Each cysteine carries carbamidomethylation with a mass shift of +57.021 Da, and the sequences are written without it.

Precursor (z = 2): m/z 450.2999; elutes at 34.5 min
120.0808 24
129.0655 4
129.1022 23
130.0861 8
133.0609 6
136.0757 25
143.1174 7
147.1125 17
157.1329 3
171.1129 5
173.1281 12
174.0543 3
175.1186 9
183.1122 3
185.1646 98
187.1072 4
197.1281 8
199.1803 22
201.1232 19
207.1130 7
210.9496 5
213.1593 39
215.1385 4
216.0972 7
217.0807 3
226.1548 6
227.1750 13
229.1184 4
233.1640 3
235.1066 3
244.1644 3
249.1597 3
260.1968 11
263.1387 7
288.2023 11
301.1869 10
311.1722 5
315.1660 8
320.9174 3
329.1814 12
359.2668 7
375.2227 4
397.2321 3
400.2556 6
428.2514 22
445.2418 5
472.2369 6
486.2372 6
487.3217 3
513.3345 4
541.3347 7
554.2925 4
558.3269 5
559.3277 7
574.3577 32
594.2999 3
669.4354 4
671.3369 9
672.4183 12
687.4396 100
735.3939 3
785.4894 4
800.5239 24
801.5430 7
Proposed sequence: VLLSQVIK
Reliability: 50%
Other contenders: VLLSQVLK (50%)
Precursor neutral mass: 898.585 Da
Ion assignments for the first candidate:
687.44 → y6
185.16 → a2
213.16 → b2
574.36 → y5
800.52 → y7
129.10 → y1-H2O
199.18 → int. LL-CO
428.25 → int. LSQV
201.12 → int. LS
147.11 → y1
227.18 → int. LL
173.13 → int. LS-CO
329.18 → int. LSQ
260.20 → y2
130.09 → y1-NH3
315.17 → int. SQV
541.33 → b5
359.27 → y3
216.10 → int. SQ
311.17 → int. LSQ-H2O
669.44 → y6-H2O
487.32 → y4
244.16 → y4(2+)
183.11 → int. LS-H2O

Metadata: Digestion of the proteins employed trypsin. The peptide ions were fragmented by HCD.